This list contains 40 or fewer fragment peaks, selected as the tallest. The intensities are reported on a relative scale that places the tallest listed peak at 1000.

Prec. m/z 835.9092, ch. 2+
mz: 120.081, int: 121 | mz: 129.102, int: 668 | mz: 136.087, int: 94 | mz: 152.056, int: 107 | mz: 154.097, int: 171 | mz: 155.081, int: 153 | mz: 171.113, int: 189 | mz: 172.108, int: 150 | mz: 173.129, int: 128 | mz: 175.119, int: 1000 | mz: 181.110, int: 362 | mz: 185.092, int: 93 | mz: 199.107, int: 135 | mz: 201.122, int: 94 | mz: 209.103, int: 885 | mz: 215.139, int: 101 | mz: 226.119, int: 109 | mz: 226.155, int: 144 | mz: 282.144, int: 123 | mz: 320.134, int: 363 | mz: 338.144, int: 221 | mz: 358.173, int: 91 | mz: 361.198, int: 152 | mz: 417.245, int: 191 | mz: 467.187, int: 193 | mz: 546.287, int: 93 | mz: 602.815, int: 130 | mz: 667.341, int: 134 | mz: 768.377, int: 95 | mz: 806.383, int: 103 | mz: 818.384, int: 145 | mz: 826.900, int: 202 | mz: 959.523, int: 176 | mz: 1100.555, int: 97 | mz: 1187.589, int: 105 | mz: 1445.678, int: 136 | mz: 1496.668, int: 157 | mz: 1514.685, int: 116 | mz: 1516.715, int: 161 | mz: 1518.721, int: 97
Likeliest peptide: HAEESGASVTRELER
Assignment confidence: highly likely
Other contenders: -
Modifications: none
Elemental formula: C67H111N23O27
Calculated monoisotopic mass: 1669.8020 Da
Share of listed intensity explained: 55%
Backbone bonds with an ion: 6 of 14
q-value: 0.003
Order not shown by the fragments: H1-A2, S5-R11, L13-E14
Assigned peaks: y1 = 175.12, b2 = 209.10, b3-H2O = 320.13, a2 = 181.11, b3 = 338.14, prec-H2O++ = 826.90, b4 = 467.19, y3 = 417.25, y14-NH3 = 1516.72, y13-NH3 = 1445.68, y12++ = 667.34, y11++ = 602.82, internal-VT-CO = 173.13, y11-NH3 = 1187.59, internal-VT = 201.12, y4 = 546.29

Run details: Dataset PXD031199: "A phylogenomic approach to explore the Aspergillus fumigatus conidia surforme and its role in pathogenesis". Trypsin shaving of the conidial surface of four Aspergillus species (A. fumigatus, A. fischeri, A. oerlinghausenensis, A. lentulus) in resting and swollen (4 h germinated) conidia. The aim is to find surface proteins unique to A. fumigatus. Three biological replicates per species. Experimental condition: material: conidial surface peptides (trypsin shaving); medium: potato dextrose agar. Peptides were generated by digestion with trypsin. MS instrument: Q Exactive HF.